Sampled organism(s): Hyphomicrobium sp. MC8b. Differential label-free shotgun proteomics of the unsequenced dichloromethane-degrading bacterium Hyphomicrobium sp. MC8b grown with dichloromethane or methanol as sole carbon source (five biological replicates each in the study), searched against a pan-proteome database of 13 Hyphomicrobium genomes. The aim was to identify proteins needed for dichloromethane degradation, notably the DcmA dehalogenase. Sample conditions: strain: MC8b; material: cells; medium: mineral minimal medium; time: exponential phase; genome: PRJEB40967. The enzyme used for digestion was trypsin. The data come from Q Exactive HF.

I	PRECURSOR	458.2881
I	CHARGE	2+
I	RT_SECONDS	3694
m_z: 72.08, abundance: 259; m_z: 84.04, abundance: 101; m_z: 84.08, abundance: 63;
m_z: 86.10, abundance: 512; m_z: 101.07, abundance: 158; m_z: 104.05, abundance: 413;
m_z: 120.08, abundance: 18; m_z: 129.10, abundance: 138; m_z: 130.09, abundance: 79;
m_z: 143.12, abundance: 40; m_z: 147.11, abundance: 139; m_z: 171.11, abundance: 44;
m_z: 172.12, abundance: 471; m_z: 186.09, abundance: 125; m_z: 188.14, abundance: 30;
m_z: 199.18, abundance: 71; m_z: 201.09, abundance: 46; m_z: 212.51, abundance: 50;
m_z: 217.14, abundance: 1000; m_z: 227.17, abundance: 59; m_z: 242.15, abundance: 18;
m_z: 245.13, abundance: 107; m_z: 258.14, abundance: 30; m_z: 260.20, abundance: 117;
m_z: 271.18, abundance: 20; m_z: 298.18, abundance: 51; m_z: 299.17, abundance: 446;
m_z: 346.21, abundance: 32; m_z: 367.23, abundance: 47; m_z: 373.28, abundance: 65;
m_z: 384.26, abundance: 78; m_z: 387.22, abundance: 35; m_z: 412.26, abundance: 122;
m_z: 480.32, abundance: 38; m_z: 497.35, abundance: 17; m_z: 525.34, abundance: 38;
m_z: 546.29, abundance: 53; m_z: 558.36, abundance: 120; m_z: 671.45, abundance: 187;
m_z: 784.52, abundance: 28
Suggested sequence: MIIGQILK (firm)
Elemental formula: C42H78N10O10S; Theoretical neutral mass: 914.5623 Da; Error: -0.7 ppm; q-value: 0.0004; Residues the ladder does not order: M1-I2, G4-Q5
Fragment ions: 84.04 is immonium Q-NH3; 84.08 is immonium K-NH3; 86.10 is immonium L/I; 101.07 is immonium Q; 104.05 is immonium M; 129.10 is y1-H2O; 130.09 is y1-NH3; 143.12 is IG-CO internal; 147.11 is y1; 171.11 is IG internal; 186.09 is GQ internal; 199.18 is II-CO internal; 217.14 is a2; 227.17 is II internal; 242.15 is QI internal; 245.13 is b2; 260.20 is y2; 299.17 is IGQ internal; 373.28 is y3; 384.26 is y7-NH3^2; 412.26 is IIGQ internal; 558.36 is y5; 671.45 is y6